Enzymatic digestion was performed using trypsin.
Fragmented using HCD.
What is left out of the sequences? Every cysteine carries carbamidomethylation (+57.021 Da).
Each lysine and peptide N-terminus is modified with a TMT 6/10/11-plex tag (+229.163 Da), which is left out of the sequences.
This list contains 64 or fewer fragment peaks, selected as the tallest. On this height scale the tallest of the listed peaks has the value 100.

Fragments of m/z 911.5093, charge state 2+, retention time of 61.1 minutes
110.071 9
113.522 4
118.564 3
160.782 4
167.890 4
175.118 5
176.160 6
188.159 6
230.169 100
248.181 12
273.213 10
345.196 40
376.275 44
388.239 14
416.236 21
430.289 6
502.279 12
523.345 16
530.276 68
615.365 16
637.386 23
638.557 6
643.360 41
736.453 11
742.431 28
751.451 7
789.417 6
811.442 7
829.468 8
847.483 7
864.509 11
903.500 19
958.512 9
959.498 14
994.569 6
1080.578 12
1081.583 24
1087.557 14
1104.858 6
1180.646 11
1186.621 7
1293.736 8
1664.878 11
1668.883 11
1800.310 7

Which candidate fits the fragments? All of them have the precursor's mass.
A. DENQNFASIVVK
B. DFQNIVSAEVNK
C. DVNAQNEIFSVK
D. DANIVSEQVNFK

(D)

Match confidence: secure, 99%
Matched peaks: 230.169 -> tag ion, 345.196 -> b1, 376.275 -> y1, 388.239 -> a2, 416.236 -> b2, 502.279 -> a3, 523.345 -> y2, 530.276 -> b3, 615.365 -> a4, 637.386 -> y3, 643.360 -> b4, 736.453 -> y4, 742.431 -> b5, 811.442 -> b6-H2O, 829.468 -> b6, 847.483 -> y5-NH3, 864.509 -> y5, 958.512 -> b7, 1080.578 -> y7